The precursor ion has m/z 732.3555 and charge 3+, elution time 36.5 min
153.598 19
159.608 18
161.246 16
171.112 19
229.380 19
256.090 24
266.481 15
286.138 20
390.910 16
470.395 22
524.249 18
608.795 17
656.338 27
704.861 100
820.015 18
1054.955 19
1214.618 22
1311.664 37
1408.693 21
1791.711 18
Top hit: AVDSAVDEPPAGSNPQEEVKR
Conf.: very likely
Modified residues: none
Molecular formula: C91H147N27O36
Bonds covered: 5 of 20
Organism: Nitrospira moscoviensis
Neutral mass: 2194.045 Da
Residues whose order the peaks leave open: A1-V2, S4-E8, A11-R21
Fragment annotation:
153.598 19 ?
159.608 18 ?
161.246 16 ?
171.112 19 b(2)
229.380 19 ?
256.090 24 ?
266.481 15 ?
286.138 20 b(3)
390.910 16 ?
470.395 22 ?
524.249 18 ?
608.795 17 ?
656.338 27 y(12)++
704.861 100 y(13)++
820.015 18 ?
1054.955 19 ?
1214.618 22 y(11)
1311.664 37 y(12)
1408.693 21 ?
1791.711 18 ?

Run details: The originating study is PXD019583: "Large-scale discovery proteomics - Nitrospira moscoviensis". The sample comes from Nitrospira moscoviensis. Experimental condition: run type: fraction series; strain: M-1; genome: NZ_CP011801.1; material: cells; medium: NOB mineral salts medium with nitrite; setting: membrane bioreactor, steady state; extract: soluble protein fraction, high pH reversed-phase fractionated; fraction: high pH fraction 1. Digestion: trypsin. Instrument: Q Exactive.